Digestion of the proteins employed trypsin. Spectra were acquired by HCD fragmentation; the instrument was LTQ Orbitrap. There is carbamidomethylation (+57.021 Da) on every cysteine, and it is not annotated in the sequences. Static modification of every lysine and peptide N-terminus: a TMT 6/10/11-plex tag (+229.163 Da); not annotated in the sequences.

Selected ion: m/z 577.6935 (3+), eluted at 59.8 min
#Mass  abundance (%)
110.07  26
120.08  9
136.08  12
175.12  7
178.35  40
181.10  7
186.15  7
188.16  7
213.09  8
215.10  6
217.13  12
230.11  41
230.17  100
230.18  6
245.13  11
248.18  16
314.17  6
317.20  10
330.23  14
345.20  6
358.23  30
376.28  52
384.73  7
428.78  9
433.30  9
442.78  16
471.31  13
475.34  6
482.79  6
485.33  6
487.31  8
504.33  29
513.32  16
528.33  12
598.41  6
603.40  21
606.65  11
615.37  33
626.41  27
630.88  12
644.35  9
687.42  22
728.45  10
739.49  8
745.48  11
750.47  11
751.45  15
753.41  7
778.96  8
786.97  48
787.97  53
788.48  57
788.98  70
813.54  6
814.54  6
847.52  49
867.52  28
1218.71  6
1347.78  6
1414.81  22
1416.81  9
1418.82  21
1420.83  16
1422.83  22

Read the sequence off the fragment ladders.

Neutral precursor mass: 1730.059 Da, from m/z 577.6935 at charge 3+.

The y series goes from the C-terminus, and its starting value is water plus a proton (19.018):
y1 376.28: +357.26 = K(+229.16)
y2 504.33: +128.05 = Q
y3 603.40: +99.07 = V
y4 750.47: +147.07 = F
y5 847.52: +97.05 = P
Subtract the last y ion from the whole peptide (MH+): 883.55 = an open gap

Beginning at a proton (1.007), read the b ions from the N-terminus:
b1 358.23: +357.22 = Q with the terminal +229.16
b2 471.31: +113.08 = L/I
b3 528.33: +57.02 = G
b4 615.37: +87.04 = S
b5 728.45: +113.08 = L/I

b 728.45 plus y 847.52 differs from the neutral mass plus two protons by 156.10 = R

QIGSLRPFVQK matches; calculated mass 1730.061 Da. These steps cannot tell L from I.

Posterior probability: 0.99
Matched peaks: immonium F 120.08, whole tag 230.17, a(1) 330.23, b(1) 358.23, y(1) 376.28, b(6)++ 442.78, b(2) 471.31, b(7)-NH3++ 482.79, y(2)-NH3 487.31, y(2) 504.33, b(3) 528.33, y(3) 603.40, b(4) 615.37, y(9)++ 630.88, b(5) 728.45, y(4) 750.47, y(5) 847.52, b(6)-NH3 867.52